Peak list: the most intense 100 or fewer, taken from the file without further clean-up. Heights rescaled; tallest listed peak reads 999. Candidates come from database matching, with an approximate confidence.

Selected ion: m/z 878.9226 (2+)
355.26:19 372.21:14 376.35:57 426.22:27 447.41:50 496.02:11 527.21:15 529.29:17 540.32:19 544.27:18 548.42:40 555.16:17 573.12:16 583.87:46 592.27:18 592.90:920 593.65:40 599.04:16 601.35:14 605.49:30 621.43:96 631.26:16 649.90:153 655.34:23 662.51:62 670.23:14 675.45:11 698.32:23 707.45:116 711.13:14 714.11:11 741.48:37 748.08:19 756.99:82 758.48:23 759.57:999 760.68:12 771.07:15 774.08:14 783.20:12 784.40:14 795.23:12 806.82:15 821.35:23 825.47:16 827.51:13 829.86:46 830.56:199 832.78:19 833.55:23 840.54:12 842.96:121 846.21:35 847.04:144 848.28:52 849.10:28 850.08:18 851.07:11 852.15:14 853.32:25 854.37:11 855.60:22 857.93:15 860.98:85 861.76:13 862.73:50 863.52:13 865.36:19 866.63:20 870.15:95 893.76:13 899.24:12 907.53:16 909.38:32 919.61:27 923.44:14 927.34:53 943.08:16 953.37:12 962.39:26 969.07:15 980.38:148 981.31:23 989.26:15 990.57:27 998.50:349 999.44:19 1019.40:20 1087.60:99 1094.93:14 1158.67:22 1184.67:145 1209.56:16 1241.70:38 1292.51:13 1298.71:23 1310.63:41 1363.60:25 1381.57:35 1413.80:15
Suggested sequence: DEVDGGPPC[Carbamidomethyl]APGGTAK[TMT6plex]
Match probability: 99%
Mods: carbamidomethylation on C9 and a TMT 6/10/11-plex tag on K16
Formula: C70[13C]4H118N19[15N]O27S
Precursor error: +0.3 ppm
Bonds covered: 14 of 15
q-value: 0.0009
Source protein: Cell cycle control protein 50A (TMEM30A, Q9NV96)
Precursor neutral mass: 1755.831 Da
Order not fixed by the main ion series: D1-E2
Peak annotations: 376.35 y1, 447.41 y2, 548.42 y3, 592.90 y10^2+, 605.49 y4, 621.43 y11^2+, 649.90 y12^2+, 662.51 y5, 707.45 y13^2+, 741.48 y6-H2O, 756.99 y14^2+, 759.57 y6, 760.68 y6 13C, 830.56 y7, 870.15 precursor-H2O^2+, 909.38 b9-H2O, 927.34 b9, 980.38 b10-H2O, 981.31 b10-H2O 13C, 990.57 y8, 998.50 b10, 999.44 b10 13C, 1087.60 y9, 1184.67 y10, 1241.70 y11, 1298.71 y12, 1310.63 b14, 1363.60 b15-H2O, 1381.57 b15

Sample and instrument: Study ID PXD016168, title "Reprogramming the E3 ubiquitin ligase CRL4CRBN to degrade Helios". Species sampled: Homo sapiens. Peptides were generated by digestion with trypsin. Fragmentation was carried out by CID, with Orbitrap Fusion Lumos as the instrument. The fragment scans are low resolution (about ±0.5 m/z).